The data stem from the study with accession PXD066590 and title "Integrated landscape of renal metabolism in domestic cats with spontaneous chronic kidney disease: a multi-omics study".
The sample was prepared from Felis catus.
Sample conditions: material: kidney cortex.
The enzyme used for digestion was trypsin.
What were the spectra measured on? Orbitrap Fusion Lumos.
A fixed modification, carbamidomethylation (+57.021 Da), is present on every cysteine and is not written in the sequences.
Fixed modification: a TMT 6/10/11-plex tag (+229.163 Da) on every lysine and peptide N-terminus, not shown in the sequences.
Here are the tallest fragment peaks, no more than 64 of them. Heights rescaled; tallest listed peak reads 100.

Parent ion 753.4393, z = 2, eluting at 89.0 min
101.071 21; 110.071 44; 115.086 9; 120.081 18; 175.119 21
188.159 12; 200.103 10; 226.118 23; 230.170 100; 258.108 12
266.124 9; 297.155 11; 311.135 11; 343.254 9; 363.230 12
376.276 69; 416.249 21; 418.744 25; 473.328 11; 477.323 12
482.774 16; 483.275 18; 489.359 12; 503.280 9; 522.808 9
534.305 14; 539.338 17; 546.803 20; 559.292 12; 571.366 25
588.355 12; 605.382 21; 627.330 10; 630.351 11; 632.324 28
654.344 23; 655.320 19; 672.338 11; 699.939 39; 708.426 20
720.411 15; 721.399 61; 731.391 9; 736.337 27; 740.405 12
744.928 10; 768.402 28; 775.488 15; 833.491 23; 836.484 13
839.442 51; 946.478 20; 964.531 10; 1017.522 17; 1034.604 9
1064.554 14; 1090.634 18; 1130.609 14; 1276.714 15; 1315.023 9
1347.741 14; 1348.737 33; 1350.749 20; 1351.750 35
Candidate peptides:
* WSEVNTAIK (0.99)
Modified residues: only the fixed ones
Calculated monoisotopic mass: 1504.8655 Da
Precursor error: -1.0 ppm
Cleavages seen: 7 of 8
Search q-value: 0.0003
Taxon: Felis catus
Measured neutral mass: 1504.864 Da
Residues the ladder does not order: N5-T6
Marked peaks:
cleaved tag	230.17
y1	376.28
b1	416.25
y2	489.36
b2	503.28
b3	632.32
b4	731.39
parent-NH3^2	744.93
y5	775.49
b6	946.48
b7	1017.52
y8	1090.63
b8	1130.61